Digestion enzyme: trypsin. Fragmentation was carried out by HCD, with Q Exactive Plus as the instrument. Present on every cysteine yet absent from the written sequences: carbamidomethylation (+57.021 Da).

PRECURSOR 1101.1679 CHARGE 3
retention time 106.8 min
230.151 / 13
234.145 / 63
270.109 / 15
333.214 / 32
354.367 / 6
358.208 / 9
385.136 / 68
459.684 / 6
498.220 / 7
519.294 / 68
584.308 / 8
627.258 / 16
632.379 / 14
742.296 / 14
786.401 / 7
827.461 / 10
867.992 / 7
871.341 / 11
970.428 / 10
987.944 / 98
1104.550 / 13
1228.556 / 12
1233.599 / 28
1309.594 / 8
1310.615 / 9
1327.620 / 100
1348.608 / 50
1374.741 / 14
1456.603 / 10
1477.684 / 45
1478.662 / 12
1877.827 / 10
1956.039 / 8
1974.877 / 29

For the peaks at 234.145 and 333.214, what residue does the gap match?
That is a gap of 99.069, so it matches valine (V) (residue mass 99.068).

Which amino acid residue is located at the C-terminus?
Lysine, K.

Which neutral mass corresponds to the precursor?
Neutral mass: 3300.482 Da; formula: (m/z − 1.00728) × 3.

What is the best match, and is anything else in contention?
TKQPEDWLDDVPGDDIEDEDDEIIWVSK (0.99)

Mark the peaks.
{"230.151": "b2", "234.145": "y2", "270.109": "internal PGD", "333.214": "y3", "358.208": "b3", "385.136": "internal PGDD", "498.220": "internal PGDDI", "519.294": "y4", "584.308": "b5", "632.379": "y5", "987.944": "y17^2", "1104.550": "y9", "1228.556": "b10", "1233.599": "y10", "1309.594": "b11-H2O", "1327.620": "b11", "1348.608": "y11", "1477.684": "y12", "1877.827": "y16", "1974.877": "y17"}

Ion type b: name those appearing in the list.
b2, b3, b5, b10 and b11.

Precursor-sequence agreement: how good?
Referenced to the computed m/z of 1101.1684, the error is -0.5 ppm.